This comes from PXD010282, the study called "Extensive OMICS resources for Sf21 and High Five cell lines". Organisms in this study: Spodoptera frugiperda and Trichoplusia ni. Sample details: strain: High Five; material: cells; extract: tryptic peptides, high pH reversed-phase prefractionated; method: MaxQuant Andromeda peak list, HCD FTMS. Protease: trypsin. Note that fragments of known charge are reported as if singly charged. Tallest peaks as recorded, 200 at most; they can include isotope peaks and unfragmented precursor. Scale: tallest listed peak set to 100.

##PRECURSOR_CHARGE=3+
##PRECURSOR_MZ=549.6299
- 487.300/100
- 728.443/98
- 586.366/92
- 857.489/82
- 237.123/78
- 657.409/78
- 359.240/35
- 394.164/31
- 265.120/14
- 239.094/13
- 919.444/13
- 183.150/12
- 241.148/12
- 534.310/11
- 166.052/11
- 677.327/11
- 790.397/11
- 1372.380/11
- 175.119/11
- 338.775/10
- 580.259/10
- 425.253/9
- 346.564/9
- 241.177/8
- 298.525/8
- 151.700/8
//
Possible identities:
#1 TYEVSPIEAAVQALR 99%
Chemical formula: C73H119N19O24
Theoretical neutral mass: 1645.8675 Da
Precursor mass error: +0.2 ppm
Protein match: Dedicator of cytokinesis protein 1 isoform X1 (LOC113495489, A0A7E5VP45)
Protein's organism: Trichoplusia ni
Precursor neutral mass: 1645.868 Da
Order taken from the database: T1-Y2, V4-S5, A13-L14
Peak labels: 175.12 y(1), 237.12 a(2), 265.12 b(2), 359.24 y(3), 394.16 b(3), 487.30 y(4), 534.31 y(10)++, 580.26 b(5), 586.37 y(5), 657.41 y(6), 677.33 b(6), 728.44 y(7), 790.40 b(7), 857.49 y(8), 919.44 b(8)